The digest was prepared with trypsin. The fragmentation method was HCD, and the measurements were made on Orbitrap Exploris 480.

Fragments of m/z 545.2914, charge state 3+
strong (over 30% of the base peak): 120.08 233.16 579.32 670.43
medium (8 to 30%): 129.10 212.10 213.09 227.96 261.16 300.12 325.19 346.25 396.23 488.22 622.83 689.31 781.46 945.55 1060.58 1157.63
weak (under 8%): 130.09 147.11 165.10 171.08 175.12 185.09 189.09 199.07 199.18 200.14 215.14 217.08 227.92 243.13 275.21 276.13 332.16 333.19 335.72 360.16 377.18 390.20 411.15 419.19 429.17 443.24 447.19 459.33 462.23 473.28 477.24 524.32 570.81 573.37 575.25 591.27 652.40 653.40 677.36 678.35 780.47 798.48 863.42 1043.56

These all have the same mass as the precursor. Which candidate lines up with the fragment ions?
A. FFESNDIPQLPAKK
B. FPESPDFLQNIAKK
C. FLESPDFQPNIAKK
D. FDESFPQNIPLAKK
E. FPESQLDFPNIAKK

FLESPDFQPNIAKK, candidate C.

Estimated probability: 99%
Fragment assignments:
m/z 147.11: y1
m/z 275.21: y2
m/z 346.25: y3
m/z 459.33: y4
m/z 573.37: y5
m/z 670.43: y6
m/z 335.72: y6(2+)
m/z 798.48: y7
m/z 945.55: y8
m/z 473.28: y8(2+)
m/z 1060.58: y9
m/z 1157.63: y10
m/z 579.32: y10(2+)
m/z 622.83: y11(2+)
m/z 261.16: b2
m/z 390.20: b3
m/z 477.24: b4
m/z 689.31: b6
m/z 129.10: y1-H2O
m/z 130.09: y1-NH3
m/z 653.40: y6-NH3
m/z 781.46: y7-NH3
m/z 1043.56: y9-NH3
m/z 570.81: y10-NH3(2+)
m/z 678.35: y12-H2O(2+)
m/z 233.16: a2
m/z 185.09: SP internal
m/z 189.09: ES-CO internal
m/z 199.07: ES-H2O internal
m/z 200.14: AK internal
m/z 212.10: PN internal
m/z 213.09: PD internal
m/z 215.14: LE-CO internal
m/z 217.08: ES internal
m/z 243.13: LE internal
m/z 276.13: FQ internal
m/z 300.12: SPD internal
m/z 325.19: PNI internal
m/z 360.16: PDF internal
m/z 396.23: PNIA internal
m/z 429.17: ESPD internal
m/z 447.19: SPDF internal
m/z 524.32: PNIAK internal
m/z 120.08: Imm-F